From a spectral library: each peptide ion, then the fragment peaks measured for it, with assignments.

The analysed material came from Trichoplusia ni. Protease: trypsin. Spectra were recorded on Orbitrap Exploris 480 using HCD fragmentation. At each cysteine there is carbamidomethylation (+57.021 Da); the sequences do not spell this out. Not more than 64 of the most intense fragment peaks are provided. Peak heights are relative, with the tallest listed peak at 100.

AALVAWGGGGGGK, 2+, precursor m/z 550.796
129.102	6	y1-H2O
130.086	3	y1-NH3
136.076	2	?
143.081	20	b2
143.118	3	int(VA-CO)
147.113	5	y1
157.133	3	int(AL-CO)
159.091	7	W immonium
171.113	4	int(VA)
173.128	2	?
185.128	3	int(AL)
185.165	15	int(LV-CO)
186.124	2	y2-H2O
204.134	5	y2
211.144	18	?
213.159	10	int(LV)
214.118	4	?
230.129	2	int(AW-CO)
242.150	5	?
256.165	63	b3
258.123	3	int(AW)
261.155	7	y3
282.181	2	?
284.196	6	int(ALV)
286.114	2	?
299.208	3	?
310.212	2	?
313.187	5	?
318.177	8	y4
325.125	3	?
327.203	9	?
327.239	10	a4
329.161	2	?
329.651	3	y8-NH3++
338.164	2	y8++
343.137	1	?
355.233	13	b4
357.190	2	int(VAW)
375.198	10	y5
381.248	4	?
398.275	3	a5
400.198	2	?
426.270	3	b5
432.220	18	y6
471.230	3	?
484.513	2	?
489.241	63	y7
513.279	2	?
529.214	2	?
534.279	1	?
547.225	2	?
575.802	1	?
596.305	2	?
600.251	2	?
601.978	2	?
657.309	3	?
658.296	2	y8-NH3
675.320	71	y8
711.318	1	?
728.346	2	?
746.358	100	y9
845.425	36	y10
957.496	2	?
958.510	5	y11
Assignment confidence: 99%